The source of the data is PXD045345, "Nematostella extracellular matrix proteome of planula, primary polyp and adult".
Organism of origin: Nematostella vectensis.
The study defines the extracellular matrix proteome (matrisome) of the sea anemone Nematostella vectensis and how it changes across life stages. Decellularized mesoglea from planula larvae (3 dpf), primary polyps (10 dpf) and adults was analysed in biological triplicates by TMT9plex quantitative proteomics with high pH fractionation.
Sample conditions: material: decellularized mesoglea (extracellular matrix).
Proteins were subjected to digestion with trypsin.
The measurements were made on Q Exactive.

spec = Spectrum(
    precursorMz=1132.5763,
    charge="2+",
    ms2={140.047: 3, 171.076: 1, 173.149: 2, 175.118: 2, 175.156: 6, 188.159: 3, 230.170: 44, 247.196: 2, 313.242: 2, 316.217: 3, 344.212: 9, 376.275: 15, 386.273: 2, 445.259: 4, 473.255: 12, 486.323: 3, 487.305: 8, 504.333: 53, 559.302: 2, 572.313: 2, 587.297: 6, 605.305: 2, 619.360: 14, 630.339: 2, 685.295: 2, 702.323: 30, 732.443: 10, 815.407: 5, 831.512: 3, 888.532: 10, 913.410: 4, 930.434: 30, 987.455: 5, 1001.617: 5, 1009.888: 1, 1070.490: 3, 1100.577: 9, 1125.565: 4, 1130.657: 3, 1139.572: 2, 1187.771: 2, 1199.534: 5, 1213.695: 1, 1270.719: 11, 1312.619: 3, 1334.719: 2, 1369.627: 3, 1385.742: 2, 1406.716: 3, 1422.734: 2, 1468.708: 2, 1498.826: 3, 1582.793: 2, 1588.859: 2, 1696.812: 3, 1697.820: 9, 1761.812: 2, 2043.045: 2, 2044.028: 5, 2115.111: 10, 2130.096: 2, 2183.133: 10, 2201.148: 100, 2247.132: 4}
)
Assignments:
mz,ion
376.28,y1 +K[+229.1629]
504.33,y2 +Q
619.36,y3 +D
732.44,y4 +I
831.51,y5 +V
888.53,y6 +G
1001.62,y7 +L
1130.66,y8 +E
1334.72,y10 +GM[+15.9949]
344.21,b1 +[+229.1629]-N
473.26,b2 +E
587.30,b3 +N
702.32,b4 +D
815.41,b5 +L
930.43,b6 +D
987.46,b7 +G
486.32,y2-18
487.31,y2-17
1213.70,y9-64
630.34,y9-18^2
1270.72,y10-64
1385.74,y11-64
1498.83,y12-64
685.30,b4-17
913.41,b6-17
1070.49,b8-64
1199.53,b9-64
1312.62,b10-64
1468.71,b12-64
1696.81,b14-64
316.22,a1
445.26,a2
559.30,a3
1100.58,parent-64^2
230.17,whole tag
Peptide candidates: {"[+229.1629]-NENDLDGM[+15.9949]ELGVIDQK[+229.1629]": "99%"}
PTMs: a TMT 6/10/11-plex tag on the N-terminus, oxidation on M8 and a TMT 6/10/11-plex tag on K16; Elemental formula: C89[13C]8H160N22[15N]2O35S; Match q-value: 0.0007; Protein match: Uncharacterized protein (NEMVEDRAFT_v1g240030, A7RQV5); Organism: Nematostella vectensis; Neutral mass: 2263.138 Da; Residues whose order the peaks leave open: none